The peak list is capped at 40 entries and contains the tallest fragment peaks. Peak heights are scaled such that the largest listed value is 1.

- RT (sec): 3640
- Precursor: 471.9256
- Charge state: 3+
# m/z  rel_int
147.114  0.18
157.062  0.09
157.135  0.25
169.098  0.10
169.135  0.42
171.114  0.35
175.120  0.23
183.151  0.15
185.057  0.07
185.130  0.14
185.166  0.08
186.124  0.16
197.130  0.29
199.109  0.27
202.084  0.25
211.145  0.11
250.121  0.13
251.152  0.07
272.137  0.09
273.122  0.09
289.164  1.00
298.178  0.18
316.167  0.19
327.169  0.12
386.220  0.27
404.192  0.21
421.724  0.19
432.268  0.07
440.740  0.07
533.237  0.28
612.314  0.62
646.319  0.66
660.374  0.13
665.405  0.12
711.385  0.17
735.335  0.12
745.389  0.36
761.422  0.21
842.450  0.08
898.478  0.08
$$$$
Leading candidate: LALSMHTTSPTVR
Certainty: probable
Runners-up: n/a
Mods: none; Chemical formula: C60H104N18O19S; Calculated mass: 1412.7446 Da; Precursor error: +7.3 ppm; Explained intensity: 13%; Cleavages seen: 5 of 12; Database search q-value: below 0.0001; Protein: UDP-glucose:glycoprotein glucosyltransferase (A0A8R2R505); Organism: Bombyx mori; Precursor neutral mass: 1412.755 Da; Residues whose order the peaks leave open: L1-A2, L3-M5, T8-V12
Identified fragments: 157.135 [a2] | 175.120 [y1] | 185.130 [b2] | 440.740 [y8-H2O++] | 660.374 [y6] | 761.422 [y7] | 898.478 [y8]

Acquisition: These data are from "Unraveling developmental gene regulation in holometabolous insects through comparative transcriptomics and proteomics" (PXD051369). This one is from Bombyx mori. Conditions of this sample: material: whole animal; time: egg, freshly laid (white); stage: egg. The peptides come from proteins digested with trypsin. Recorded with HCD fragmentation (instrument: Orbitrap Exploris 480).